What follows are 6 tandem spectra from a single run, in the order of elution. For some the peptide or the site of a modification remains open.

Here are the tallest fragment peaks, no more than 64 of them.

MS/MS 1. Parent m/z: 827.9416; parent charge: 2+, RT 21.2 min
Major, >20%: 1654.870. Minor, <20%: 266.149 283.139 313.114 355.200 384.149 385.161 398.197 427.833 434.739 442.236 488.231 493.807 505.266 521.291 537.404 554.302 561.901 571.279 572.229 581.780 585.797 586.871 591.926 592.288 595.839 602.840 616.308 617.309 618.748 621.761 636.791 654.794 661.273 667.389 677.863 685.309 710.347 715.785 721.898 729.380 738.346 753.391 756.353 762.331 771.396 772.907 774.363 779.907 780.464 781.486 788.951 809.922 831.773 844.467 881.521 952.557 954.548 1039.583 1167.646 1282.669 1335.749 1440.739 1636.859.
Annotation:
y5: 554.302
y6 +I: 667.389
y7 +L: 780.464
y8 +T: 881.521
y9 +A: 952.557
y10 +S: 1039.583
y11 +Q: 1167.646
y12 +D: 1282.669
y14 +SA: 1440.739
y15^2 +T: 771.396
b5: 488.231
b8 +QSA: 774.363
b4-H2O: 355.200
b7-H2O: 685.309
b8-H2O: 756.353
precursor: 1654.870
internal GN[Ammonia-loss]K: 283.139
ID: ITSADQSATLIGN[Ammonia-loss]KPR - 65% or none of these - 35%

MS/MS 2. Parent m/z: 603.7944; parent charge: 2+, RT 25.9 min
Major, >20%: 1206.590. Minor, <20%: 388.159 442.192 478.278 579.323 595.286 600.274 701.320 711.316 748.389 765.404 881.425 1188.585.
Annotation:
y4: 478.278
y5 +T: 579.323
y6 +W: 765.404
b4: 442.192
y6-NH3: 748.389
b6-H2O: 711.316
precursor-NH3^2: 595.286
precursor: 1206.590
ID: T[Dehydrated]DKDWTGFVR - 15% or TDKD[Dehydrated]WTGFVR - 15% or TD[Dehydrated]KDWTGFVR - 15% or none of these - 55%

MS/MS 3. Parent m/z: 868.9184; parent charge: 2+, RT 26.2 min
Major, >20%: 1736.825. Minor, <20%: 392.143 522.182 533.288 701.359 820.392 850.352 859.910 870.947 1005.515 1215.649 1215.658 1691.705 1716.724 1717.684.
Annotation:
y5: 533.288
y8 +TAD: 820.392
y9 +K[Carbamidomethyl]: 1005.515
y11 +PI: 1215.649
y13^2 +GE: 701.359
b5: 522.182
precursor-H2O^2: 859.910
precursor: 1736.825
ID: DGYGEPIK[Carbamidomethyl]TADGGIMR - 40% or none of these - 60%

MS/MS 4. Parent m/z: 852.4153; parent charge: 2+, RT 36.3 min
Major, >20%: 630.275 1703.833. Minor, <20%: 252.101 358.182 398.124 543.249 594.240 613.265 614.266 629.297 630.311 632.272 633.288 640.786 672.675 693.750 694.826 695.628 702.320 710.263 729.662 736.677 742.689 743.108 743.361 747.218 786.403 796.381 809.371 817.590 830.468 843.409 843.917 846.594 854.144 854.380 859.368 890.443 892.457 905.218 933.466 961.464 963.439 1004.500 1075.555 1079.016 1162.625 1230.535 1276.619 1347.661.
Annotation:
y8: 890.443
y12: 1276.619
y13 +A: 1347.661
b6: 543.249
b7 +S: 630.275
b10 +ALF: 961.464
y6-NH3: 613.265
b9-H2O: 796.381
a10: 933.466
precursor-H2O^2: 843.409
precursor: 1703.833
ID: APTSADSALFLSN[Ammonia-loss]GDVR - 35% or none of these - 65%

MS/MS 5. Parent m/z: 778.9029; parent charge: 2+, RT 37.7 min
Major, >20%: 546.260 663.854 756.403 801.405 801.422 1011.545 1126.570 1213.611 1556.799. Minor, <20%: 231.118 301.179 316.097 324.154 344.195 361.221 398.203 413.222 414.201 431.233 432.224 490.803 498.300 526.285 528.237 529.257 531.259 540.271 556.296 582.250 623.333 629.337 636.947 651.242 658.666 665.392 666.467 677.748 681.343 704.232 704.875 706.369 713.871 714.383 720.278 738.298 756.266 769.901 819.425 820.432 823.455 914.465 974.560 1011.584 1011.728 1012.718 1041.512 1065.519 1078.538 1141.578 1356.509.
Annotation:
y7: 801.405
y9 +PL: 1011.545
y10 +D: 1126.570
y11 +S: 1213.611
y12^2 +L: 663.854
b2 +MV: 231.118
b3 +L: 344.195
b4 +S: 431.233
b5 +D: 546.260
b7 +PL: 756.403
y5-H2O: 629.337
y13-NH3^2: 704.875
b4-H2O: 413.222
precursor-H2O^2: 769.901
precursor: 1556.799
ID: MVLSDPLPGETQ[Deamidated]IR - 80% or none of these - 20%

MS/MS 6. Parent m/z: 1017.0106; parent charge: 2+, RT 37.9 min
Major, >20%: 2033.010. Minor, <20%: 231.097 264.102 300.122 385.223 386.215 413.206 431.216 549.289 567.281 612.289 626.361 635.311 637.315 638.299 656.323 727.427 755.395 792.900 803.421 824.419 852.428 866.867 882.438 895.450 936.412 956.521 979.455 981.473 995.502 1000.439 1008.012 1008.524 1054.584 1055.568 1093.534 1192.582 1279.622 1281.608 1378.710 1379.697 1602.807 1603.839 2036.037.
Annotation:
y3 +IN[Ammonia-loss]R: 385.223
y5 +SY: 635.311
y8 +SQE: 979.455
y15: 1602.807
y16^2 +T: 852.428
b4: 431.216
b7 +PGA: 656.323
b8 +V: 755.395
b11 +SVI: 1054.584
y15-H2O^2: 792.900
b4-H2O: 413.206
b6-H2O: 567.281
b9-H2O: 824.419
precursor-H2O^2: 1008.012
precursor: 2033.010
ID: LSETPGAVSVISQESYIN[Ammonia-loss]R - 35% or none of these - 65%

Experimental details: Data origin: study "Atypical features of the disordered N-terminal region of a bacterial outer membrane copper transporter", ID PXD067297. Sample species: Caulobacter vibrioides NA1000. Sample conditions: strain: NA1000; medium: PYE. Protein digestion was performed with trypsin. Instrument: timsTOF Pro.